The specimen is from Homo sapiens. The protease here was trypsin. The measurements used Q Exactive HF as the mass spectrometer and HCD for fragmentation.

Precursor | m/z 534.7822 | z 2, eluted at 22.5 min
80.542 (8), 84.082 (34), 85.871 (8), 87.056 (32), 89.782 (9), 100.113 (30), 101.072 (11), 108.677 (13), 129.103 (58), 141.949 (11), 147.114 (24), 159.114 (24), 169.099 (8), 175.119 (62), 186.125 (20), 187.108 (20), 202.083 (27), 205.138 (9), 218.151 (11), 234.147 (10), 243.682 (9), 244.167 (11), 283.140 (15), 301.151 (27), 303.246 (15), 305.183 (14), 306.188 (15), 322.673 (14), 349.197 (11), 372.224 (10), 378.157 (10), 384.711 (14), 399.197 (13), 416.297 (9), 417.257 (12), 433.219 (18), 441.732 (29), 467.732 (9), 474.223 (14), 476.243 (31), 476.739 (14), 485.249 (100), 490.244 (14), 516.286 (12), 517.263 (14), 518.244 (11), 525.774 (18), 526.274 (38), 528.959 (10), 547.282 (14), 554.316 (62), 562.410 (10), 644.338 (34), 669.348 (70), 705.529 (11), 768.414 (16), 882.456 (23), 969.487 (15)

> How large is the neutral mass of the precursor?
That works out to 1067.550 Da: (m/z − 1.00728) × 2.

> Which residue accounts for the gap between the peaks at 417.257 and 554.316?
The gap amounts to 137.059; the matching residue is histidine (H) at residue mass 137.059.

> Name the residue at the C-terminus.
Arginine [R].

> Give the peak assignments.
| m/z | ion |
|---|---|
| 175.119 | y1 |
| 417.257 | y3 |
| 554.316 | y4 |
| 669.348 | y5 |
| 768.414 | y6 |
| 384.711 | y6²⁺ |
| 882.456 | y7 |
| 441.732 | y7²⁺ |
| 969.487 | y8 |
| 485.249 | y8²⁺ |
| 187.108 | b2 |
| 301.151 | b3 |
| 433.219 | y7-NH3²⁺ |
| 476.243 | y8-H2O²⁺ |
| 476.739 | y8-NH3²⁺ |
| 169.099 | b2-H2O |
| 283.140 | b3-H2O |
| 159.114 | a2 |
| 525.774 | prec-H2O²⁺ |
| 526.274 | prec-NH3²⁺ |
| 202.083 | internal-SN |
| 84.082 | imm. K-NH3 |
| 87.056 | imm. N |

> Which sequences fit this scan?
VSNVDHNKR
P(correct): 99%
Other contenders: none close

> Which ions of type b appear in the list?
b2 and b3.

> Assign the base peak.
m/z 485.249 = y8²⁺; the last 8 residues (SNVDHNKR), charge 2+.

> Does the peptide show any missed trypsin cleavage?
The count is 1, after K8.